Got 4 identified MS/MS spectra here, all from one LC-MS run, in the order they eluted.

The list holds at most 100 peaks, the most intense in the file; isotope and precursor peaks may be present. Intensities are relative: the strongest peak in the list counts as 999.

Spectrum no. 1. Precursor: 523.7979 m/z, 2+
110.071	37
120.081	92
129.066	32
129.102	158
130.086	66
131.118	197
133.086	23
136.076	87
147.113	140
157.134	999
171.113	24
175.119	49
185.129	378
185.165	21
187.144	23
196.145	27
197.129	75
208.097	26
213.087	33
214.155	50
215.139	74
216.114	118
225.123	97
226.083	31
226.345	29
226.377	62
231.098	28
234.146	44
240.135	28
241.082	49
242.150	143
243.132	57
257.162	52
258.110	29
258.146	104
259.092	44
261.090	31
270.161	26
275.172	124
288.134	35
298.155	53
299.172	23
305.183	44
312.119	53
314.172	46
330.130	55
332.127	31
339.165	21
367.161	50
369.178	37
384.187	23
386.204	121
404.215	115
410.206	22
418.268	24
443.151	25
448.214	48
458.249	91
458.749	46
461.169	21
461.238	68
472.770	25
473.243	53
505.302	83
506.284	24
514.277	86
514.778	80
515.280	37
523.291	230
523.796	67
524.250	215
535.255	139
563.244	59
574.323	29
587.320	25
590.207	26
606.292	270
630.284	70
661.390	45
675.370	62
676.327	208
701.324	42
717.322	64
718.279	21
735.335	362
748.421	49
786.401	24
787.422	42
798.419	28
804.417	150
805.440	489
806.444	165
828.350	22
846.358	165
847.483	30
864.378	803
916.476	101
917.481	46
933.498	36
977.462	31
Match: LQGSGVSLASK
Chance of being right: 99%
Precursor mass error: +4.3 ppm
Backbone bonds with an ion: 9 of 10
Order taken from the database: G5-V6
What each peak is: 129.102 y1-H2O | 130.086 y1-NH3 | 147.113 y1 | 214.155 a2 | 225.123 b2-NH3 | 234.146 y2 | 242.150 b2 | 299.172 b3 | 305.183 y3 | 369.178 b4-NH3 | 386.204 b4 | 418.268 y4 | 458.249 y10-H2O++ | 458.749 y10-H2O++ M+1 | 505.302 y5 | 523.796 p++ | 661.390 y7 | 748.421 y8 | 805.440 y9 | 806.444 y9 M+1 | 916.476 y10-NH3 | 917.481 y10-NH3 M+1 | 933.498 y10
Probably co-isolated: ALEEAMEQK (2+), giving 185.129 b2 | 275.172 y2 | 314.172 b3 | 404.215 y3 | 535.255 y4 | 606.292 y5 | 735.335 y6 | 864.378 y7 | 977.462 y8

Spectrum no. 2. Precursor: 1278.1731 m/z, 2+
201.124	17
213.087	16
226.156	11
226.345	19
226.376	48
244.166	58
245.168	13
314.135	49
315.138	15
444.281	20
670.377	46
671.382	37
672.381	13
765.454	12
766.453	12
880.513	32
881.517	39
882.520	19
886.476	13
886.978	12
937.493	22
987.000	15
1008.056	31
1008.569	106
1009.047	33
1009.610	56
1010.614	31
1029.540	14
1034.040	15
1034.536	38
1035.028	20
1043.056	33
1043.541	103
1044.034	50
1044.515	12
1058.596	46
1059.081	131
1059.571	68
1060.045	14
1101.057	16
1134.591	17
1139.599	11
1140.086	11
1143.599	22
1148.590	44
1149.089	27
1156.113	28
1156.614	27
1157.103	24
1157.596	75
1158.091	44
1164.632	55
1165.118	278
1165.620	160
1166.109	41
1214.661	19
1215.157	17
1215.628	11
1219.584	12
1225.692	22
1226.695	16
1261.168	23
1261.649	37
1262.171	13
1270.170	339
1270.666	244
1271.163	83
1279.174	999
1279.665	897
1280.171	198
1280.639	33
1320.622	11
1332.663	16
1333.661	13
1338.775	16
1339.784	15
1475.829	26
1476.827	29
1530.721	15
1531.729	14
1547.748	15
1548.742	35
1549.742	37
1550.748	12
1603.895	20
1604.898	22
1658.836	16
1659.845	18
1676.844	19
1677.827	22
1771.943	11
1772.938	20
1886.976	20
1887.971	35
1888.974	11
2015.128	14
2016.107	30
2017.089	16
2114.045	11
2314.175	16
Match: EVPDTPTNVQHLTDKPLPESIPK
Chance of being right: 90%
Precursor mass error: +1.5 ppm
Backbone bonds with an ion: 5 of 22
Order taken from the database: E1-D14, P16-L17, P18-E19, S20-I21, P22-K23
What each peak is: 201.124 a2 | 226.156 y2-H2O | 244.166 y2 | 245.168 y2 M+1 | 444.281 y4 | 670.377 y6 | 671.382 y6 M+1 | 672.381 y6 M+2 | 765.454 y7-H2O | 766.453 y7-H2O M+1 | 880.513 y8 | 1530.721 b14-NH3 | 1531.729 b14-NH3 M+1 | 1547.748 b14

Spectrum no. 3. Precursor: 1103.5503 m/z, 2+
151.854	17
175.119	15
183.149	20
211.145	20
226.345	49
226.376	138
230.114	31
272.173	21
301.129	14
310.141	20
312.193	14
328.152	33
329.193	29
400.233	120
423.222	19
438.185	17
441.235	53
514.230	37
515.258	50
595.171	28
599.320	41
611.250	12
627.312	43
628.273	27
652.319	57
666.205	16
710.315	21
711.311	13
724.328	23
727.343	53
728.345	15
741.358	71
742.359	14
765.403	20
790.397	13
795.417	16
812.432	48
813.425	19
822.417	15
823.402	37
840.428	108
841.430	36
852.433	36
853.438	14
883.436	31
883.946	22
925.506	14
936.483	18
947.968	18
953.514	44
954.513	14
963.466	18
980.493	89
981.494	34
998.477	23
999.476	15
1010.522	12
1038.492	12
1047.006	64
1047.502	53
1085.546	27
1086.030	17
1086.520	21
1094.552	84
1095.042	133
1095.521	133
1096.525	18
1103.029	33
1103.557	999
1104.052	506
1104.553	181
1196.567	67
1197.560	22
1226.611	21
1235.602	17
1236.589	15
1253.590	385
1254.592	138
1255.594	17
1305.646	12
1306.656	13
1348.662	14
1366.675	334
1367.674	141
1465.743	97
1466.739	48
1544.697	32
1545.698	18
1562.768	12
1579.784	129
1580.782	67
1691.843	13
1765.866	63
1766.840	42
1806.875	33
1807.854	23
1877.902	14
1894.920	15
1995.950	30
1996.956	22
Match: LPTEWNVLGTDQSLHDAGPR
Chance of being right: 99%
Precursor mass error: +2.1 ppm
Backbone bonds with an ion: 19 of 19
Order taken from the database: none
What each peak is: 175.119 y1 | 183.149 a2 | 211.145 b2 | 272.173 y2 | 301.129 int(WN) | 310.141 int(PTE-H2O) | 312.193 b3 | 328.152 int(PTE) | 329.193 y3 | 400.233 y4 | 423.222 b4-H2O | 441.235 b4 | 514.230 int(PTEW) | 515.258 y5 | 599.320 a5 | 627.312 b5 | 628.273 int(PTEWN) | 652.319 y6 | 724.328 b6-NH3 | 727.343 int(PTEWNV) | 728.345 int(PTEWNV) M+1 | 741.358 b6 | 742.359 b6 M+1 | 765.403 y7 | 790.397 y15++ | 812.432 a7 | 822.417 b7-H2O | 823.402 b7-NH3 | 840.428 b7 | 841.430 b7 M+1 | 852.433 y8 | 853.438 y8 M+1 | 883.436 y16++ | 936.483 b8-NH3 | 947.968 y17++ | 953.514 b8 | 954.513 b8 M+1 | 963.466 y9-NH3 | 980.493 y9 | 981.494 y9 M+1 | 998.477 y18++ | 1010.522 b9 | 1038.492 y19-NH3++ | 1047.006 y19++ | 1047.502 y19++ M+1 | 1094.552 p-H2O++ | 1095.042 p-NH3++ | 1095.521 y10 | 1096.525 y10 M+1 | 1103.557 p++ | 1104.052 p++ M+1 | 1104.553 p++ M+2 | 1196.567 y11 | 1197.560 y11 M+1 | 1226.611 b11 | 1253.590 y12 | 1254.592 y12 M+1 | 1255.594 y12 M+2 | 1348.662 y13-H2O | 1366.675 y13 | 1367.674 y13 M+1 | 1465.743 y14 | 1466.739 y14 M+1 | 1562.768 y15-NH3 | 1579.784 y15 | 1580.782 y15 M+1 | 1691.843 b15 | 1765.866 y16 | 1806.875 b16 | 1877.902 b17 | 1894.920 y17 | 1995.950 y18 | 1996.956 y18 M+1

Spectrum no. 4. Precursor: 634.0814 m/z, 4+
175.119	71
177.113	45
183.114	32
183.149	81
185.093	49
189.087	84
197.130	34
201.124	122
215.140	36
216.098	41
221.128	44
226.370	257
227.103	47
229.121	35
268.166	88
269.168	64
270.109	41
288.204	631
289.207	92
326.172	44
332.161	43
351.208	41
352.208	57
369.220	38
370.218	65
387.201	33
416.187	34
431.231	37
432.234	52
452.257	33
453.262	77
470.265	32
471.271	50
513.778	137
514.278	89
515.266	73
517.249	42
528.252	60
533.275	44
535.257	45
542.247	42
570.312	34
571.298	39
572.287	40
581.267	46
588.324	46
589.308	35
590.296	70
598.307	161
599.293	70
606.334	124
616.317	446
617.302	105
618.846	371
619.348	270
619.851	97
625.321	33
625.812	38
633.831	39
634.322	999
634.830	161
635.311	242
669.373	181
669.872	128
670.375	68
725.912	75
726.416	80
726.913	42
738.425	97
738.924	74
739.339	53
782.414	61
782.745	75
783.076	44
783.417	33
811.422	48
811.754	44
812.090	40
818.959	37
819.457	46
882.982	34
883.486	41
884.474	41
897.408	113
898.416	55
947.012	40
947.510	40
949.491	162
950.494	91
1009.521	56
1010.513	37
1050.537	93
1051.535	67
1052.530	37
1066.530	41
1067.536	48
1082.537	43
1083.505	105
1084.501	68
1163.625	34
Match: TSDSLHQQWLTPIPSRPWDLR
Chance of being right: 99%
Precursor mass error: +3.6 ppm
Backbone bonds with an ion: 12 of 20
Order taken from the database: D3-H6, P12-I13, P14-P17, W18-D19
What each peak is: 175.119 y1 | 189.087 b2 | 288.204 y2 | 289.207 y2 M+1 | 513.778 y8++ | 514.278 y8++ M+1 | 542.247 b9++ | 571.298 y4-H2O | 572.287 y4-NH3 | 589.308 y4 | 618.846 y10++ | 619.348 y10++ M+1 | 619.851 y10++ M+2 | 669.373 y11++ | 669.872 y11++ M+1 | 670.375 y11++ M+2 | 725.912 y12++ | 726.416 y12++ M+1 | 726.913 y12++ M+2 | 782.414 y19+++ | 782.745 y19+++ M+1 | 783.076 y19+++ M+2 | 783.417 y19+++ M+3 | 811.422 y20+++ | 811.754 y20+++ M+1 | 812.090 y20+++ M+2 | 818.959 y13++ | 819.457 y13++ M+1 | 882.982 y14++ | 883.486 y14++ M+1 | 897.408 b8 | 898.416 b8 M+1 | 947.012 y15++ | 947.510 y15++ M+1 | 1009.521 y8-NH3

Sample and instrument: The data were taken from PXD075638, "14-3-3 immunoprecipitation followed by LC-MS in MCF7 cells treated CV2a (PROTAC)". The sample comes from Homo sapiens. The study tests whether a molecular glue-based PROTAC (CV2a), linking a 14-3-3/ERα stabilizer to a VHL ligand, stabilizes the 14-3-3/ERα complex in cells. MCF7 cells were treated with vehicle (DMSO) or 10 µM CV2a for 6 or 24 h, and endogenous 14-3-3 was immunoprecipitated and its interactors were profiled by label-free LC-MS/MS. Conditions of this sample: strain: MCF7; material: cells; extract: pan-14-3-3 immunoprecipitation. The proteins were cleaved with trypsin. Acquisition details: instrument Orbitrap Exploris 480, fragmentation HCD.